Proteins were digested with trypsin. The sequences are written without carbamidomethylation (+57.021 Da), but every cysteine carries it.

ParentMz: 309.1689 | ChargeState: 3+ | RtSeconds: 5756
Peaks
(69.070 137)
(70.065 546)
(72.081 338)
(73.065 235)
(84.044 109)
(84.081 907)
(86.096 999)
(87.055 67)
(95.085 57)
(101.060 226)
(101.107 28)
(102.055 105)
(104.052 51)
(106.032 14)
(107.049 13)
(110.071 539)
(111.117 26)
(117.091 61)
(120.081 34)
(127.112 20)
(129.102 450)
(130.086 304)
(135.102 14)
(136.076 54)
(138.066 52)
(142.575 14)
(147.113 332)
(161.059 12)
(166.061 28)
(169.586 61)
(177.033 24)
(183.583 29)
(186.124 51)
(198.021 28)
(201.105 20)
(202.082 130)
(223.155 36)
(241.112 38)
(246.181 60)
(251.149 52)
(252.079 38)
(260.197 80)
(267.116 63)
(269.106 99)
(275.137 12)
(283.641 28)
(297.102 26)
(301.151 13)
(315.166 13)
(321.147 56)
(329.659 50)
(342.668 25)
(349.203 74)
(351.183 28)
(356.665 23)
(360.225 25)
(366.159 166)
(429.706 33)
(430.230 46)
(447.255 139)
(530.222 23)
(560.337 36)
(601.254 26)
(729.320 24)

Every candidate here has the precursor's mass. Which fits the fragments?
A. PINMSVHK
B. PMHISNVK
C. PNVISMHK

B, sequence PMHISNVK. Per candidate, the matched b and y ions number 1 for A, 9 for B and 1 for C.

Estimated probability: 0.99
Explained peaks: immonium L/I = 86.10 | immonium K-NH3 = 84.08 | immonium P = 70.07 | immonium H = 110.07 | y1-H2O = 129.10 | immonium V = 72.08 | y1 = 147.11 | y1-NH3 = 130.09 | b3 = 366.16 | y4 = 447.26 | int SN = 202.08 | int MH = 269.11 | y6++ = 349.20 | immonium N = 87.06 | y2 = 246.18 | int HI = 251.15 | immonium M = 104.05 | y4-NH3 = 430.23 | int MH-CO = 241.11 | y5 = 560.34 | int HI-CO = 223.16 | b3++ = 183.58 | b5++ = 283.64 | immonium K = 101.11 | y3 = 360.23 | a2 = 201.11 | int SNV = 301.15 | int ISN = 315.17